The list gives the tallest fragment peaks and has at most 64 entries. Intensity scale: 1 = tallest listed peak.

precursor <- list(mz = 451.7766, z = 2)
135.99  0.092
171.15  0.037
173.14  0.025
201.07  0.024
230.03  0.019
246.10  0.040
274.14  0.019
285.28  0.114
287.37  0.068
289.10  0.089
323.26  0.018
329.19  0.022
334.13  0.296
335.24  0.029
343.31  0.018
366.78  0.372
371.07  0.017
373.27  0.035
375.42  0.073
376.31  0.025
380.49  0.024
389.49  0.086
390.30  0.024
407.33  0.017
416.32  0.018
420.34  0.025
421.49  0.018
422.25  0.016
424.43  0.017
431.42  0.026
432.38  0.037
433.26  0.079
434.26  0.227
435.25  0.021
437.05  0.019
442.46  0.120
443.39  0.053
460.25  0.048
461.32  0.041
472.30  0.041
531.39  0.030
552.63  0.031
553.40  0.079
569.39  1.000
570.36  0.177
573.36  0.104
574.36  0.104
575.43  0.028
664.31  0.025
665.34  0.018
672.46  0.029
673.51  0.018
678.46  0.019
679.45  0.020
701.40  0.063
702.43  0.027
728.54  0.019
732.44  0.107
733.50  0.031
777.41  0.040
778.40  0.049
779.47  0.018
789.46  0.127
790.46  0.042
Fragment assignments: 274.14 y2; 373.27 y3; 472.30 y4; 569.39 y5; 285.28 y5²⁺; 732.44 y6; 366.78 y6²⁺; 789.46 y7; 171.15 b2; 334.13 b3; 135.99 immonium Y; 570.36 y5 M+1; 733.50 y6 M+1; 790.46 y7 M+1
Possible identities:
- IGYPVVVR (0.99)
Chemical formula: C43H71N11O10
Precursor error: +0.1 ppm
Matched intensity: 54%
Backbone bonds with an ion: 6 of 7
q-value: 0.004

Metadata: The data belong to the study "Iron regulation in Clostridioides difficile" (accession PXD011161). organism=Clostridioides difficile 050-P50-2011. Recorded for this sample: material: cells (cytoplasmic proteome); genotype: wild type; treatment: high iron; dose: 15 µM iron; time: exponential growth phase; medium: Clostridium difficile minimal medium (CDMM). Enzyme: trypsin. Instrument and fragmentation method: LTQ Orbitrap Elite, CID. Fragment masses are of low resolution, good to about 0.5 m/z.